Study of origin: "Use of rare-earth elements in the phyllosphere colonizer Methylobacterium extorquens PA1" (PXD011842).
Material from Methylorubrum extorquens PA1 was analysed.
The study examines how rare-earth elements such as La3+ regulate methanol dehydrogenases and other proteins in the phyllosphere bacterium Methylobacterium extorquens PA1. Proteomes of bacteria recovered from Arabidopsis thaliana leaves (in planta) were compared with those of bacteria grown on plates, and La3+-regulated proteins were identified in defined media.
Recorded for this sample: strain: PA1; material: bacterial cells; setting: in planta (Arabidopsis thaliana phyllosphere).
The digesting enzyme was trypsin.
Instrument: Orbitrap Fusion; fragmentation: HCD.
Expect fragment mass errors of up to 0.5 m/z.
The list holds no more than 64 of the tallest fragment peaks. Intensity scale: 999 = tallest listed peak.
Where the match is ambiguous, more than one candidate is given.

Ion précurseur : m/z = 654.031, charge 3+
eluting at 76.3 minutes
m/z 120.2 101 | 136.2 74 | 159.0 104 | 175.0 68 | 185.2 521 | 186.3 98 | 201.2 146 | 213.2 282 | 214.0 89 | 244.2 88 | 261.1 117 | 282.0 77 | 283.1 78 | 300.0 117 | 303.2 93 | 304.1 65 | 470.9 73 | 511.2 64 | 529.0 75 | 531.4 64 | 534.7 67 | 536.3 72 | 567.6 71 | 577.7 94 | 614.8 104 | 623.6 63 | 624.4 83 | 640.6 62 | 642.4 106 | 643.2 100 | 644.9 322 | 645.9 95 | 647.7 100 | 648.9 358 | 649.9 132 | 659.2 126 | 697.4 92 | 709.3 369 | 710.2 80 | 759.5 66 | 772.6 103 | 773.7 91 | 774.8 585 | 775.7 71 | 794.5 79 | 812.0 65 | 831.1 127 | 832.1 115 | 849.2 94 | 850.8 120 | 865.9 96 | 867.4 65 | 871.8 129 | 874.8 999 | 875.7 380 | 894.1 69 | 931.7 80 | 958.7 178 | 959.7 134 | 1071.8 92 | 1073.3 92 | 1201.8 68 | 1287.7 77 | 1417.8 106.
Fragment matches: 175.0 y1 +R, 303.2 y2 +K, 531.4 y4 +VE, 659.2 y5 +Q, 772.6 y6 +L, 871.8 y7 +V, 958.7 y8 +S, 1071.8 y9 +I, 1287.7 y11 +SE, 709.3 y12^2+ +E, 774.8 y13^2+ +M, 831.1 y14^2+ +L, 874.8 y15^2+ +S, 213.2 b2 +VL, 300.0 b3 +S, 470.9 y8-H2O^2+, 185.2 a2, 642.4 y5-NH3 or b12-H2O^2+, 959.7 y8 M+1
Candidates:
1) VLSLMESEISVLQVEKR [0.99]
Explained intensity: 47%
Cleavages seen: 13 of 16
From protein: Lon protease (lon, A0AAX3WQH4)
Stretches of unproven order: V1-L2, S7-E8, V14-E15